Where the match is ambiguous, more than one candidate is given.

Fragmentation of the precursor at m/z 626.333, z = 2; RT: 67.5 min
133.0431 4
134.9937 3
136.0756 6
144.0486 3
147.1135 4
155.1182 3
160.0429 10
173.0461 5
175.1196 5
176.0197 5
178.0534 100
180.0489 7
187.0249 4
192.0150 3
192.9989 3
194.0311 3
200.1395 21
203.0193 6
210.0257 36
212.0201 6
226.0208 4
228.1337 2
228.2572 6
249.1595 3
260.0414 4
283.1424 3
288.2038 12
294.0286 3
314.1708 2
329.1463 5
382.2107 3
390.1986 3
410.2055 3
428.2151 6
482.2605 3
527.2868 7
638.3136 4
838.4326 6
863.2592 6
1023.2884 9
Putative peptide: GAATLTVFTNEK (prob. 90%)
Calculated monoisotopic mass: 1250.6507 Da
Cleavages seen: 4 of 11
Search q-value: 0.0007
Measured neutral mass: 1250.651 Da
Peak identities:
147.11,y1
283.14,b4-H2O
390.20,y3
638.31,y5
838.43,y7

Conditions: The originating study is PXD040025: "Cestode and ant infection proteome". Organism: Temnothorax nylanderi. The proteins had been digested by trypsin. Precursors were fragmented using HCD; instrument: Q Exactive HF.